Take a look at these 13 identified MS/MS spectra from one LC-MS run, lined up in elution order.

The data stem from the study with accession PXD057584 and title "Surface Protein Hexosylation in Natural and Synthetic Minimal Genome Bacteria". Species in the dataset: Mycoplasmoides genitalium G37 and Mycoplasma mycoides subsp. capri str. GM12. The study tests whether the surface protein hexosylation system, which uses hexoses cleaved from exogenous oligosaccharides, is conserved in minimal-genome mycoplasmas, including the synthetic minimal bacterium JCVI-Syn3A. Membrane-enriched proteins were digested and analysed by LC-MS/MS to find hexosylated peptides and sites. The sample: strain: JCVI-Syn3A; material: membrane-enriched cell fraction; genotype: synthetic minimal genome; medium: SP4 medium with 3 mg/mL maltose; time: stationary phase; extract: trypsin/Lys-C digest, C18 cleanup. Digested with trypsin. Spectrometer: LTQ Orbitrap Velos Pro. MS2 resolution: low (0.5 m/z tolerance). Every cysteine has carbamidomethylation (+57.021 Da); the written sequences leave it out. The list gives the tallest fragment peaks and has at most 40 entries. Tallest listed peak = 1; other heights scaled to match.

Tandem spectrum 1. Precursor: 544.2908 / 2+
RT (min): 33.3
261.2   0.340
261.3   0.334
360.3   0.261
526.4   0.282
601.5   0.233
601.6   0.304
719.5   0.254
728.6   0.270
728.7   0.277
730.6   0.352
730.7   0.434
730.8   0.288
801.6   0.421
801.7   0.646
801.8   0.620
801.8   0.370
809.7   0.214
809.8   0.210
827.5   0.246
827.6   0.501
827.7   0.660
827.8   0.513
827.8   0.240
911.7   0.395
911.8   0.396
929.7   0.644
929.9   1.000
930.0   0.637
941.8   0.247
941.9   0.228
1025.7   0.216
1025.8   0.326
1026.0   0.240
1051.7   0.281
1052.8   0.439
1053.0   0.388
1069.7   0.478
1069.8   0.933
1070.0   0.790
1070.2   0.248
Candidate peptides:
#1 GTQAEQLVNK (firm)
Molecular formula: C45H78N14O17
Matched intensity: 27%
Stretches of unproven order: G1-T2, Q6-L7
Identified fragments:
y2	261.2
y3	360.3
y5	601.6
b7	728.7
y6	730.7
y7	801.7
b8-H2O	809.7
b8	827.7
y8	929.9
b9	941.8

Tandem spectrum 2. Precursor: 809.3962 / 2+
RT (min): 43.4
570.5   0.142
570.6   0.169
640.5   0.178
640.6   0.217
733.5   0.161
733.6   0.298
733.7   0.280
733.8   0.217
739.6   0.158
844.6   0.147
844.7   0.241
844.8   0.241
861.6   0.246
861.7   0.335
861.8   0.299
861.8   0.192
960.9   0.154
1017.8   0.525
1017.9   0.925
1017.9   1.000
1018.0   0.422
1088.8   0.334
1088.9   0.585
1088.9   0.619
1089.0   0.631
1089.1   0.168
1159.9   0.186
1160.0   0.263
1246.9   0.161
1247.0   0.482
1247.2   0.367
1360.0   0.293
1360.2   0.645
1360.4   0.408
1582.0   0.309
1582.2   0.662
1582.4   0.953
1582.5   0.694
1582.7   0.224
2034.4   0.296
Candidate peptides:
#1 EELSAAGVQYGHQTK (good)
Molecular formula: C69H108N20O25
Matched intensity: 31%
Stretches of unproven order: G11-K15
Identified fragments:
y5	570.6
b7-H2O	640.6
y6	733.6
b8-H2O	739.6
y7-NH3	844.7
y7	861.7
y8	960.9
y9	1017.9
y10	1089.0
y11	1160.0
y12	1247.0
y13	1360.2

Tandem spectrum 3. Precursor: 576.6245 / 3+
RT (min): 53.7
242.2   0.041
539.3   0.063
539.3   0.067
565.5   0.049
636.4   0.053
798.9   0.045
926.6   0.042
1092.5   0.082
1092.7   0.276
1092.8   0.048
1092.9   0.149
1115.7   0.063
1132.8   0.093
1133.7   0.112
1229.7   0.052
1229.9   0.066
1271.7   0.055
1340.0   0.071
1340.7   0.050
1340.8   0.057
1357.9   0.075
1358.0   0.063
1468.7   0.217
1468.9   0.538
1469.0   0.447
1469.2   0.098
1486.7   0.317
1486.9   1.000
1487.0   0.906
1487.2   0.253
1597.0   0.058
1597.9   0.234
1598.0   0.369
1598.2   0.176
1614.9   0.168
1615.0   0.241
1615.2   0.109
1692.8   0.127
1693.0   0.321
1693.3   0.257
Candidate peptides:
#1 LQEQHPDVEIYAASK (good)
Molecular formula: C76H118N20O26
Matched intensity: 29%
Stretches of unproven order: P6-K15
Identified fragments:
b2	242.2
b5	636.4
y14-H2O++	798.9
y10	1092.7
y11	1229.9
y12-NH3	1340.7
y12	1357.9
y13	1486.9
y14-H2O	1597.0
y14-NH3	1597.9
y14	1615.0

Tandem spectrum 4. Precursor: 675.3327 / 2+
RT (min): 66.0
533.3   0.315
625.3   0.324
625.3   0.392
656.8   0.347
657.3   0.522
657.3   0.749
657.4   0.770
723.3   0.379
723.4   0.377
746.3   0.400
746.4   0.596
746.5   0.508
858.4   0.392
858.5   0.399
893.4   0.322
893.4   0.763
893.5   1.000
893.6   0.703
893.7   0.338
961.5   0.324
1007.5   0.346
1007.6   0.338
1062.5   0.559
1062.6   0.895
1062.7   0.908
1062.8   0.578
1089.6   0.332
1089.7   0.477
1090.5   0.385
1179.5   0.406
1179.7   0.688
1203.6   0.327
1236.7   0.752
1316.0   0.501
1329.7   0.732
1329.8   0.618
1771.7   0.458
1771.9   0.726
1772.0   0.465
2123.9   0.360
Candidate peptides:
#1 LGGDNFDEEIIK (good)
Molecular formula: C59H92N14O22
Matched intensity: 18%
Stretches of unproven order: G3-D4, D7-I11
Identified fragments:
y6	746.4
y7	893.5
y8	1007.5
y10	1179.7
b11	1203.6
y11	1236.7

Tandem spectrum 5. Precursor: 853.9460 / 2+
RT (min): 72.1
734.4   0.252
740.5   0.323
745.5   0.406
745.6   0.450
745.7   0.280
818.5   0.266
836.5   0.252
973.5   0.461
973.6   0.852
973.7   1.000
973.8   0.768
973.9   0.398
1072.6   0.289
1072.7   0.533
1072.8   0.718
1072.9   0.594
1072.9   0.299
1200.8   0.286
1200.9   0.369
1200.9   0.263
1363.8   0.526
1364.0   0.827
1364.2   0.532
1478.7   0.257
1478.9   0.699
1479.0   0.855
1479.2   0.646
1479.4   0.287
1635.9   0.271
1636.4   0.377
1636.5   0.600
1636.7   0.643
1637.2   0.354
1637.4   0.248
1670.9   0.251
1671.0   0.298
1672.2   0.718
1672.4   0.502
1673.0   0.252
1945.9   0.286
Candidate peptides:
#1 VEDYQVIDEKDLLK (good)
Molecular formula: C76H123N17O27
Matched intensity: 24%
Stretches of unproven order: V1-E2, I7-D8, E9-K14
Identified fragments:
b6	734.4
y6	745.6
y8	973.7
y9	1072.8
y10	1200.9
y11	1364.0
y12	1479.0

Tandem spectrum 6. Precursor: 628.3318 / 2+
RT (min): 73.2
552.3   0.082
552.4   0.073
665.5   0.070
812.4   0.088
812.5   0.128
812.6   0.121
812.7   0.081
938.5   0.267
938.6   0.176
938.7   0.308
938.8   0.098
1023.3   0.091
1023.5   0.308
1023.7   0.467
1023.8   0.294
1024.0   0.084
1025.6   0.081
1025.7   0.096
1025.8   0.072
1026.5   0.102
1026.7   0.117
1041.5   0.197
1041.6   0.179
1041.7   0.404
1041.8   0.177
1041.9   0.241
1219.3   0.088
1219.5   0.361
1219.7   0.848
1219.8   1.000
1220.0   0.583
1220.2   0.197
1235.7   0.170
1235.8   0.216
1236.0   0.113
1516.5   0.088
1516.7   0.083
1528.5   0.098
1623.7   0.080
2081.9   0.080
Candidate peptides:
#1 ITTQFIEFEK (good)
Molecular formula: C59H90N12O18
Matched intensity: 8%
Stretches of unproven order: I1-T2, T3-Q4, E7-K10
Identified fragments:
y4	552.3
y5	665.5
y6	812.5
y8	1041.7

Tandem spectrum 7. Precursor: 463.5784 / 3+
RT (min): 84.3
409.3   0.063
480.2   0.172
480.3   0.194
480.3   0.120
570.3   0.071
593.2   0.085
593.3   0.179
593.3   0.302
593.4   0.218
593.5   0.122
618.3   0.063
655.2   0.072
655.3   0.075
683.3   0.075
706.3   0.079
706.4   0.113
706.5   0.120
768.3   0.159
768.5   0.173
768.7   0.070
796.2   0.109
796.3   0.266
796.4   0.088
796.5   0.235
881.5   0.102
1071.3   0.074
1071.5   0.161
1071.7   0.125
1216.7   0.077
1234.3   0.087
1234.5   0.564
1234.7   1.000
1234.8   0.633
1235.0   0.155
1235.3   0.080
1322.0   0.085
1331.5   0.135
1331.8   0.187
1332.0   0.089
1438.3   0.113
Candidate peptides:
#1 GPYDHILIAFDK (firm)
Molecular formula: C66H97N15O18
Matched intensity: 37%
Stretches of unproven order: D4-H5, F10-K12
Identified fragments:
y3	409.3
y4	480.3
b5	570.3
y5	593.3
y10++	618.3
b6	683.3
y6	706.5
b7	796.3
y9	1071.5
y10-H2O	1216.7
y10	1234.7
y11	1331.8

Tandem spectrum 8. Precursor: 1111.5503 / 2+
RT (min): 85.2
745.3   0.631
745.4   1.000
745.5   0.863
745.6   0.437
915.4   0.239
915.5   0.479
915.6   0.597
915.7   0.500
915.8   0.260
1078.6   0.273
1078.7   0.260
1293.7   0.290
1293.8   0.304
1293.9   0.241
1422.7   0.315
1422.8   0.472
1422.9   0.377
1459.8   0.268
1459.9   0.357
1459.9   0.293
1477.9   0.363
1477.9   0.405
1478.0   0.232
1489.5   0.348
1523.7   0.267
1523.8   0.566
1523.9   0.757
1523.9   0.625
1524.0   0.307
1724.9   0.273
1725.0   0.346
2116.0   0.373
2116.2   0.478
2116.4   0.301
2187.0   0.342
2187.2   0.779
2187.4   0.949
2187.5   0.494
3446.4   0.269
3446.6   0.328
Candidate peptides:
#1 ALNSLSLTENTYGIYTGYNK (good)
Molecular formula: C99H152N24O34
Matched intensity: 26%
Stretches of unproven order: A1-L7, N10-T11, G13-I14, Y15-K20
Identified fragments:
y6	745.4
y8	915.6
y9	1078.6
y11	1293.8
y12	1422.8
b14-H2O	1459.9
b14	1477.9
y13	1523.9
b16-NH3	1725.0

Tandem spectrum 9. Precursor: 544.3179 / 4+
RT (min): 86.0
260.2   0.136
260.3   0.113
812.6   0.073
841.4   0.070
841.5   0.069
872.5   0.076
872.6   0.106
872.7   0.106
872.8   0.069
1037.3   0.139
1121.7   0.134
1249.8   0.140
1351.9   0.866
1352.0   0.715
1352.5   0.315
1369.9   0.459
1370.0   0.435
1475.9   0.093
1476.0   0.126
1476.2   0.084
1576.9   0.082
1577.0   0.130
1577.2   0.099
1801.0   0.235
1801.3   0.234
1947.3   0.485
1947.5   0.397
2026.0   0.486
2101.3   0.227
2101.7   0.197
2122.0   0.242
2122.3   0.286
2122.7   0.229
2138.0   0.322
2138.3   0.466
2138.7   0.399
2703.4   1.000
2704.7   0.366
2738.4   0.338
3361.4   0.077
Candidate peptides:
#1 INKEITLLQHMILASHGKK (good)
Molecular formula: C97H168N28O26S
Matched intensity: 12%
Stretches of unproven order: I1-N2, K3-I5, H10-K19
Identified fragments:
b7	812.6
y10	1121.7
y11	1249.8
y13	1476.0
y14	1577.0
y16-H2O	1801.0
y17	1947.3

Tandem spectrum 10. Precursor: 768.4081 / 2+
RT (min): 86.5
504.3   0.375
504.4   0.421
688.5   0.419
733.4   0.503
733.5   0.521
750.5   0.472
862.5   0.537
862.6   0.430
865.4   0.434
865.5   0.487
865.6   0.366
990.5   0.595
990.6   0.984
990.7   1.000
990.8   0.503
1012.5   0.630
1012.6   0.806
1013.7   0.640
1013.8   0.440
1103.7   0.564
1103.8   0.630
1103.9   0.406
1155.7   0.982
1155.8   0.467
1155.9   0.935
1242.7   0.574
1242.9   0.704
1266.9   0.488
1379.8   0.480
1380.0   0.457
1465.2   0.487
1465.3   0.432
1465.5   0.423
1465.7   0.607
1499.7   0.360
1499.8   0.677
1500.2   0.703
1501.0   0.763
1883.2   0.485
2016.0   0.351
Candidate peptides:
#1 GVLYIQEDNPIFK (good)
Molecular formula: C72H110N16O21
Matched intensity: 21%
Stretches of unproven order: G1-V2, D8-N9, P10-I11, F12-K13
Identified fragments:
y4	504.4
y6	733.5
y7	862.5
y8	990.7
y9	1103.8
b11	1242.9
y10	1266.9
y11	1379.8

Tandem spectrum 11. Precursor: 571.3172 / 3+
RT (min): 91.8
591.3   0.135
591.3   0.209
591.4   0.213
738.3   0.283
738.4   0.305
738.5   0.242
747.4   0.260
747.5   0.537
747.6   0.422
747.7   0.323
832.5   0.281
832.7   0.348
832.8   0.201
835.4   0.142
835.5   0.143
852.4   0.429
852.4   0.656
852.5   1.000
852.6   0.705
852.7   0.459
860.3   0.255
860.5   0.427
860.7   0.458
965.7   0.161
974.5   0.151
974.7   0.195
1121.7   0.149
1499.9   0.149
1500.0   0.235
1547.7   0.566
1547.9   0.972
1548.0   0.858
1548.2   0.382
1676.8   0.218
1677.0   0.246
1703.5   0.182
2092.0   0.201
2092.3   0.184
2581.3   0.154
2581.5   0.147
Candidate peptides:
#1 VIGHLNILNFTDVEK (good)
Molecular formula: C78H126N20O23
Matched intensity: 32%
Stretches of unproven order: V1-I2, G3-I7, T11-K15
Identified fragments:
y5	591.4
y6	738.4
b7	747.5
y7-NH3	835.5
y7	852.5
b8	860.7
y8	965.7
b9	974.7
b10	1121.7
y13	1500.0
b14-H2O	1547.9

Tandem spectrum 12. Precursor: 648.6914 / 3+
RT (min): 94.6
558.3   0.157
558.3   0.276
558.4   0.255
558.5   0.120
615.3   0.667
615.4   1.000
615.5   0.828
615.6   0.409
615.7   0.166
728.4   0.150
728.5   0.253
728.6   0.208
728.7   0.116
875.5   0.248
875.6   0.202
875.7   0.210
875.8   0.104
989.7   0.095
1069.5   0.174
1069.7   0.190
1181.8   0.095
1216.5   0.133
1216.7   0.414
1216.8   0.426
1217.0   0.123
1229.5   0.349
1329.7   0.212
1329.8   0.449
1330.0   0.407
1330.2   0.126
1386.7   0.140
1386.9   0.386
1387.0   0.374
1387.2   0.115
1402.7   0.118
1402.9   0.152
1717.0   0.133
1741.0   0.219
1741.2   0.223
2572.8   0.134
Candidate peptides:
#1 NPDKPIGSFLFLGPTGVGK (good)
Molecular formula: C91H142N22O25
Matched intensity: 33%
Stretches of unproven order: N1-L10, P14-V17, G18-K19
Identified fragments:
y6	558.3
y7	615.4
y8	728.5
y9	875.5
b10	1069.7
b11	1216.8
b12	1329.8
b13	1386.9
b17	1741.2

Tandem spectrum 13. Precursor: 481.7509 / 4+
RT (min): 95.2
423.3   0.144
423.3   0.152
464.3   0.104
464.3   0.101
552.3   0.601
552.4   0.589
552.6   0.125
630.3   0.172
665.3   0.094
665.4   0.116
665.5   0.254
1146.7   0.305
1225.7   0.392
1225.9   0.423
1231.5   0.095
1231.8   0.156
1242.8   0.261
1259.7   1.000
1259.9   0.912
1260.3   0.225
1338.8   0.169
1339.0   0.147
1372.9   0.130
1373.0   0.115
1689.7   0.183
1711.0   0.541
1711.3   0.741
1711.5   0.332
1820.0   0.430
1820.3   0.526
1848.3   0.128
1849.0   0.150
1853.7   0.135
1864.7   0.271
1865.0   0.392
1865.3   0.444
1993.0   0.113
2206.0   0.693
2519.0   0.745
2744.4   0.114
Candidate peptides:
#1 NVDHIEHVSDLLEYLK (good)
Molecular formula: C86H134N22O28
Matched intensity: 26%
Stretches of unproven order: N1-V2, D3-D10, Y14-K16
Identified fragments:
y3	423.3
y4	552.3
b11++	630.3
y5	665.5
b10	1146.7
a11	1231.8
b11	1259.7
b12	1372.9
y14	1711.0